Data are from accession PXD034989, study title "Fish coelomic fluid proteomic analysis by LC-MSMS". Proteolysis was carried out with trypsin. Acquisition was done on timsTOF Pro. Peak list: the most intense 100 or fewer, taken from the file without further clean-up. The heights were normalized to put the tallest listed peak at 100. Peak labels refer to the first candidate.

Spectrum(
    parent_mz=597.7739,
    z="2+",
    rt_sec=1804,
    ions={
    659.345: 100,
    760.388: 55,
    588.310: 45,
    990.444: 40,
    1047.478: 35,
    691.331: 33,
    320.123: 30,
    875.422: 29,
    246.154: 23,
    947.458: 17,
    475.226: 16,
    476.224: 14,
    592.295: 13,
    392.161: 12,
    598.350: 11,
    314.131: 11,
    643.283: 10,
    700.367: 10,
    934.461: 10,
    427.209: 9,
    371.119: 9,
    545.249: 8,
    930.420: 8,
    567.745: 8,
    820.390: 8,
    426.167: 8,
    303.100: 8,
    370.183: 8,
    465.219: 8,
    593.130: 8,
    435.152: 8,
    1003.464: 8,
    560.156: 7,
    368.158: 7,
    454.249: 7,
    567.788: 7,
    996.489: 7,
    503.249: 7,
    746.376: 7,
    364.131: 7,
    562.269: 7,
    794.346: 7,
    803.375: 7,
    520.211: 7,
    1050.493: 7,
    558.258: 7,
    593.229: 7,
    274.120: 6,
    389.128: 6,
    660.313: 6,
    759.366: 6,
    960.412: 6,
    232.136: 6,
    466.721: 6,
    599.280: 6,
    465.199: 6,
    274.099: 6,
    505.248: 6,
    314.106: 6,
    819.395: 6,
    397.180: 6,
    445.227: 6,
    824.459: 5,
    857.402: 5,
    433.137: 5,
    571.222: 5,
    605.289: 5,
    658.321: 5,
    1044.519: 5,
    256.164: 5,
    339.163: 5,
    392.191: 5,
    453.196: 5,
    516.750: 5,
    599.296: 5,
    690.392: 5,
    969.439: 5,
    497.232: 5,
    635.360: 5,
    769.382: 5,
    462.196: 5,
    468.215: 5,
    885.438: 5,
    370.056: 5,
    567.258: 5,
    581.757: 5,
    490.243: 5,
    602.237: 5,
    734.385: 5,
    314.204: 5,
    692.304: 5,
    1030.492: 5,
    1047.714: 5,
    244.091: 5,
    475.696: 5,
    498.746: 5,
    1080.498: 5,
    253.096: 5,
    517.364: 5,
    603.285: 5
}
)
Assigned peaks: 246.154 = y2, 475.226 = y4, 588.310 = y5, 659.345 = y6, 760.388 = y7, 875.422 = y8, 990.444 = y9, 1047.478 = y10, 320.123 = b3, 435.152 = b4, 857.402 = y8-H2O, 389.128 = internal-GDDT
Leading candidate: FGDDTALNDAR (confidence 99%)
Modified residues: none
Calculated mass: 1193.5313 Da
Mass error: +1.6 ppm
Share of listed intensity explained: 39%
Cleavages seen: 8 of 10
Residues the ladder does not order: N8-D9, A10-R11